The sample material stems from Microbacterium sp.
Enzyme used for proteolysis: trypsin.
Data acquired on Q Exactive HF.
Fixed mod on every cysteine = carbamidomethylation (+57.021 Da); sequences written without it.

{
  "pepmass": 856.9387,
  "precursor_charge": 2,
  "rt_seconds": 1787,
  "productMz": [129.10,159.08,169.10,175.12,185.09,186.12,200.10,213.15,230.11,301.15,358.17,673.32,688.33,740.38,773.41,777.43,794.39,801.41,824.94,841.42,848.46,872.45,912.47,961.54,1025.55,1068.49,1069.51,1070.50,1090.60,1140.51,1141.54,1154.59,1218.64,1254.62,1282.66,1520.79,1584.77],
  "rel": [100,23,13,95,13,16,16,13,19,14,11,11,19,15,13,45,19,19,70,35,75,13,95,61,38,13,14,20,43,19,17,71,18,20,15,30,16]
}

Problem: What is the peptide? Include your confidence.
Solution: KGSGTQEIATTM[+15.9949]AFVR (very high)

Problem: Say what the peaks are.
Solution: b2-17 = 169.10, y1 = 175.12, b2 = 186.12, b7 = 688.33, y6 = 740.38, y7-64 = 777.43, b8 = 801.41, prec-64^2 = 824.94, y7 = 841.42, b9 = 872.45, y8 = 912.47, y9-64 = 961.54, y9 = 1025.55, y10 = 1154.59, y11 = 1282.66, y15 = 1584.77